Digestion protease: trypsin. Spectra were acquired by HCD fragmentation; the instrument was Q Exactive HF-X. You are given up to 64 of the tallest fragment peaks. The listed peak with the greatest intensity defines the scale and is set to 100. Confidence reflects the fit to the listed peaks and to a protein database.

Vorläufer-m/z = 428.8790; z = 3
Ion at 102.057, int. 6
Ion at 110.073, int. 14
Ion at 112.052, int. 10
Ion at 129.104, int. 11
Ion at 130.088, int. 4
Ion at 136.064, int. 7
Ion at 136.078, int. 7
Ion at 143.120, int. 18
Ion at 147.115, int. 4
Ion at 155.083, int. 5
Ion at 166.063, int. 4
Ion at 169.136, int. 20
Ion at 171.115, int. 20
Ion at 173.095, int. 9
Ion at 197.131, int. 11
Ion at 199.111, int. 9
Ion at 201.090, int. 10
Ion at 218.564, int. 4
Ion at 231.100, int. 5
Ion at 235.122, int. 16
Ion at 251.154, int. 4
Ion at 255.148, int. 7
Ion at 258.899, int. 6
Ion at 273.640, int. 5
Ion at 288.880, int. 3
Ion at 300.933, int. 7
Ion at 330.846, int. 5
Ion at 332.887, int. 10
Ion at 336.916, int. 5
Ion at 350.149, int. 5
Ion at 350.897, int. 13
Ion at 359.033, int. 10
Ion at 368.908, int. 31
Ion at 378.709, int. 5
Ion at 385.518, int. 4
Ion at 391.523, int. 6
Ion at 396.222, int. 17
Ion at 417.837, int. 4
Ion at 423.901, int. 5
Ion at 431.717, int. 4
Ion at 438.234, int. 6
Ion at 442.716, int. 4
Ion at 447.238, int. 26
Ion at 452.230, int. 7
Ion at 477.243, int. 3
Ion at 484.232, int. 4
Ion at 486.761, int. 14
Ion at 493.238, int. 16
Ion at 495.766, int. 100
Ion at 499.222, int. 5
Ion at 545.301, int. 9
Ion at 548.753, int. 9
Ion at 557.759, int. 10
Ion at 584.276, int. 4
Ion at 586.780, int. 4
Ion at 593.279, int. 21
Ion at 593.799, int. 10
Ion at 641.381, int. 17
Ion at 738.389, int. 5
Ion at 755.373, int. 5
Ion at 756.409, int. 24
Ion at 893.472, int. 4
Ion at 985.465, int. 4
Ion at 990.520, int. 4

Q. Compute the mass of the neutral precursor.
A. The neutral mass is 1283.615 Da, from (m/z − 1.00728) × 3.

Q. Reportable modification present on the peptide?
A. No, none to report.

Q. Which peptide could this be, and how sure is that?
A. VAETEEENKHV
Est. probability: 99%
Close rivals: none in contention

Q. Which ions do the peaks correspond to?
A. 255.148 y2 +HV, 755.373 y6, 442.716 y7++ +E, 985.465 y8 +T, 493.238 y8++, 557.759 y9++ +E, 593.279 y10++ +A, 171.115 b2 +VA, 584.276 b10++, 484.232 y8-H2O++, 548.753 y9-H2O++, 143.120 a2, 102.057 imm. E, 110.073 imm. H

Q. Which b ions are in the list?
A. b2 and b10.

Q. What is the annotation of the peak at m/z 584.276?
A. m/z 584.276 is identified as b10++, representing the first 10 residues (VAETEEENKH), charge 2+.

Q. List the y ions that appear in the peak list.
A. y2, y6, y7, y8, y9 and y10.

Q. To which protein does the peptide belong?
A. Segregation and condensation protein B (scpB, A0AB35G0B0, Leuconostoc gelidum), residues 190 to 200 (not unique: other genes encoding it, 2).